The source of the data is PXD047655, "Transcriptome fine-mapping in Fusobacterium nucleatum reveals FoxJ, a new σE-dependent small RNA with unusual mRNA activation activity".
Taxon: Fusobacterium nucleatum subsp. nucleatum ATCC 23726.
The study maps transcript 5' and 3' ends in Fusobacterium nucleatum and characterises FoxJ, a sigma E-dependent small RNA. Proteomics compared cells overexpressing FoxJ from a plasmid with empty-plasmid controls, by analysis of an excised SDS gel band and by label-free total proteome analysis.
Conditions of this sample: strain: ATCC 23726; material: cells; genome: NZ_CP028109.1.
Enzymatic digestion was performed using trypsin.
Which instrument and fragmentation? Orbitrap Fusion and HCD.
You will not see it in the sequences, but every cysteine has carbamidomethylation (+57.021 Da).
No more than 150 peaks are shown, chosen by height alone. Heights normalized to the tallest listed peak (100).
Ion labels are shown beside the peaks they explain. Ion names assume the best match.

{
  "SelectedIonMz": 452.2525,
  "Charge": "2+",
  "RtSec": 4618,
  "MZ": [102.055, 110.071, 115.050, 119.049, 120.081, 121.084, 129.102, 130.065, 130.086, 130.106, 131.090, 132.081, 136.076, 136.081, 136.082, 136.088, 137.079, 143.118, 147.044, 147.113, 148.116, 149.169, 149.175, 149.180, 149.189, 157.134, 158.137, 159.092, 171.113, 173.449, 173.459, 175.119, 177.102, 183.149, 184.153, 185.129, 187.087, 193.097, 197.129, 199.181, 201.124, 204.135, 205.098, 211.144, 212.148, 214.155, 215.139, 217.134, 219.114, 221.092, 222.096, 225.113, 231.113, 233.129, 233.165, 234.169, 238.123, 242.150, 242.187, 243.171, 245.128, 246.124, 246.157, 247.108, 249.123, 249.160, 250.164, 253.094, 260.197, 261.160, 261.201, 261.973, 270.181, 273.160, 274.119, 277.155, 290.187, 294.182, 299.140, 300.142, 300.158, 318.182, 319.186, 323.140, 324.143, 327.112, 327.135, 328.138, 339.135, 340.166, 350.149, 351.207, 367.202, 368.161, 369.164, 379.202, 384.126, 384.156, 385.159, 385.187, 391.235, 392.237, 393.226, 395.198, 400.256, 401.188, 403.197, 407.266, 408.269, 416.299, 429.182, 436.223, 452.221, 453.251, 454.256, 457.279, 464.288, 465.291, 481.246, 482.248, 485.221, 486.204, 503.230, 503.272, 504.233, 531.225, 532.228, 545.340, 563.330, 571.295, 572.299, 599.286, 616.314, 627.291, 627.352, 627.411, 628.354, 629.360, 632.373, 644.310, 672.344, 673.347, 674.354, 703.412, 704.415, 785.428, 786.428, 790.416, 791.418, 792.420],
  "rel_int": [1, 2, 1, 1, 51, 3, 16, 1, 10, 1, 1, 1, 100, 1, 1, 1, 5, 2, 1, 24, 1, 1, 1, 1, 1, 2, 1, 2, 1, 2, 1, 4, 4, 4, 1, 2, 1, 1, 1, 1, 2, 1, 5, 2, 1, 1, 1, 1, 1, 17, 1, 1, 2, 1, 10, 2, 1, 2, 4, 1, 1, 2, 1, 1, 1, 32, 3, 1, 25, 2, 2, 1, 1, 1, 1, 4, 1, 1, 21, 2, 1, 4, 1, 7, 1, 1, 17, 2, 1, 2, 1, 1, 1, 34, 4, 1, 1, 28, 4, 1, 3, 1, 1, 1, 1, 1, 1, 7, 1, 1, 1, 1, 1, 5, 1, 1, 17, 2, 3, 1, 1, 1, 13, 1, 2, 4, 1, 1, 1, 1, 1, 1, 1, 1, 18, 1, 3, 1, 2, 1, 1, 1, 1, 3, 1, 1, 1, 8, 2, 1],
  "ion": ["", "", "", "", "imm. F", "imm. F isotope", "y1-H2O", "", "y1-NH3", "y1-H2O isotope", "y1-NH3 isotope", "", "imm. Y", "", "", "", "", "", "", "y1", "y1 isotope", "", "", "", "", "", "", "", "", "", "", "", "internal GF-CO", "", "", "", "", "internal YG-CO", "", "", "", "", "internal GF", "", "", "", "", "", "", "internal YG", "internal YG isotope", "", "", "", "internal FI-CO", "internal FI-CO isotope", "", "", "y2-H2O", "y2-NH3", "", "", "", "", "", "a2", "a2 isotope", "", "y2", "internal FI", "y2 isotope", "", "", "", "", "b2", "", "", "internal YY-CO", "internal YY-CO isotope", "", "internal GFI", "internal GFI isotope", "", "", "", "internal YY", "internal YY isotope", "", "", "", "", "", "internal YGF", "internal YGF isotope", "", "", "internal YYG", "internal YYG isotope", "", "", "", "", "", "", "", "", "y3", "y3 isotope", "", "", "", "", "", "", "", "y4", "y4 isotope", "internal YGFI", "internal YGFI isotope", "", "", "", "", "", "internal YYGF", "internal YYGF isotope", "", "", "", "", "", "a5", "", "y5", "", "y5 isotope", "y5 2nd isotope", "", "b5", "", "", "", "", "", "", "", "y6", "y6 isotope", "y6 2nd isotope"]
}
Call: IYYGFIK [near certain, 99%]
Chemical formula: C47H66N8O10
Calculated mass: 902.4902 Da
Mass error: +0.3 ppm
Matched intensity: 79%
Bonds covered: 6 of 6
Protein: HutD-family protein (HMPREF0397_2037, D5RFQ2)
Position in protein: 175-181
Species: Fusobacterium nucleatum
Order not fixed by the main ion series: none
Probably co-isolated: EFVSWASEIKR, 3+, precursor 451.24. Ions: 175.119: y1, 416.299: y3, 545.340: y4, 632.373: y5, 703.412: y6